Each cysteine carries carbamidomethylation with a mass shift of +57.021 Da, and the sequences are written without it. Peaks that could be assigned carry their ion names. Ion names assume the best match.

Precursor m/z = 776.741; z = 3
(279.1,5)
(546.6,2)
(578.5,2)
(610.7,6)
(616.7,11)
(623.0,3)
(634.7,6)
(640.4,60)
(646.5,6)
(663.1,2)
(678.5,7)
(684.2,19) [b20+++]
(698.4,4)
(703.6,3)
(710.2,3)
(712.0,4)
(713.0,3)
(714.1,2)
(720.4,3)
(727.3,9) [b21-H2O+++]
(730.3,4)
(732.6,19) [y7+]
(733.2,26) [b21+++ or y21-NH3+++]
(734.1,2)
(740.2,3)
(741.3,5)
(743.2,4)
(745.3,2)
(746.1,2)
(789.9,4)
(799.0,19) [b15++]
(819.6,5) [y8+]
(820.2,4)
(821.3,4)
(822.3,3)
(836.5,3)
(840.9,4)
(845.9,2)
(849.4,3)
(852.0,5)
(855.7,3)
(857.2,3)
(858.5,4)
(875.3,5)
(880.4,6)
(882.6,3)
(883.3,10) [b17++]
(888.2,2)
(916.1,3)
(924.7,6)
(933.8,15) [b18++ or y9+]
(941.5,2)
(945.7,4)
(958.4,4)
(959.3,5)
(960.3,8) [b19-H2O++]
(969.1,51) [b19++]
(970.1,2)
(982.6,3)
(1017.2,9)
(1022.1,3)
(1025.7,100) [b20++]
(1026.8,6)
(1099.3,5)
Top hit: DHNGLNAGSILFRNSPATALFL, 90%
Modified residues: none; Chemical formula: C104H162N30O31; Matched intensity: 52%; Backbone bonds with an ion: 5 of 21; Taxon: Schizosaccharomyces pombe; Measured neutral mass: 2327.201 Da

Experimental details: This sample is of Schizosaccharomyces pombe OY26 origin. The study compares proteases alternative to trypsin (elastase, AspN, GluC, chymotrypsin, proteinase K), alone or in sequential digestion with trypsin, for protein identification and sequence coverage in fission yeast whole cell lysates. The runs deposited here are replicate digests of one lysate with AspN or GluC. Recorded for this sample: strain: oy26; material: whole cell lysate; extract: in-gel digest with AspN. enzyme=Asp-N. MS instrument: LTQ Orbitrap Elite | fragmentation: CID. Fragment m/z values are accurate only to about 0.5.